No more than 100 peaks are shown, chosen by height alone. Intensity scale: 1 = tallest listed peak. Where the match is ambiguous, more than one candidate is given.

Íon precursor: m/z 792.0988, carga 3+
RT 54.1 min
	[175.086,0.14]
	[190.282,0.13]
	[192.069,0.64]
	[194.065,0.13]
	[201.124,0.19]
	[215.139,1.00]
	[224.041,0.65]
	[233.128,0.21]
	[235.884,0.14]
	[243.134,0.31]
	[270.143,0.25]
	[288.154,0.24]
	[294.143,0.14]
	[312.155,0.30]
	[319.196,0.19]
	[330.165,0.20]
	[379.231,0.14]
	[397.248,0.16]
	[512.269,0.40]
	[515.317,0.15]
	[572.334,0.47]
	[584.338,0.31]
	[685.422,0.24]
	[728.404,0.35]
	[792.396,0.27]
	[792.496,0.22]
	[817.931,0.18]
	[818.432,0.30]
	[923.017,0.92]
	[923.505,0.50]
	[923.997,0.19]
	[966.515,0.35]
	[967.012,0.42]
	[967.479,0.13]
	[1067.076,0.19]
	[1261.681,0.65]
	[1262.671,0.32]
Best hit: ELSLSPITGSKPSAASYLGPVATK (confidence 90%)
Modified residues: none; Source protein: Protein Wiz (Wiz, O88286); Taxon: Mus musculus; Measured neutral mass: 2373.275 Da; Order taken from the database: E1-L2, P6-I7, T8-K11, P12-Y17, P20-V21, A22-K24
Identified fragments: 319.196 -> y3 +ATK; 515.317 -> y5 +PV; 572.334 -> y6 +G; 685.422 -> y7 +L; 1261.681 -> y13; 817.931 -> y17²⁺; 923.017 -> y19²⁺ +PI; 966.515 -> y20²⁺ +S; 243.134 -> b2 +EL; 330.165 -> b3 +S; 201.124 -> y4-NH3²⁺; 312.155 -> b3-H2O; 512.269 -> b5-H2O; 215.139 -> a2; 270.143 -> int SLS-H2O; 288.154 -> int SLS; 584.338 -> int PITGSK; 818.432 -> y17²⁺ M+1; 967.012 -> y20²⁺ M+1

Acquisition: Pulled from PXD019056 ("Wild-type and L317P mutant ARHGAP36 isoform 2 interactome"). Sample: Mus musculus. The study asks which proteins preferentially bind active ARHGAP36 isoform 2, a Gli-activating GAP-like protein. NIH-3T3 fibroblasts were retrovirally transduced with LAP-tagged wild-type or inactive L317P mutant ARHGAP36, and interactors were isolated by tandem affinity purification and compared by spectral counting. Conditions of this sample: strain: NIH-3T3; material: fibroblast cells; treatment: retroviral transduction of ARHGAP36-LAP; time: 24 hours after transduction; medium: DMEM with 10% calf serum; extract: LAP tandem affinity purification (anti-GFP and S-protein beads), on-bead digest. The protease used was trypsin.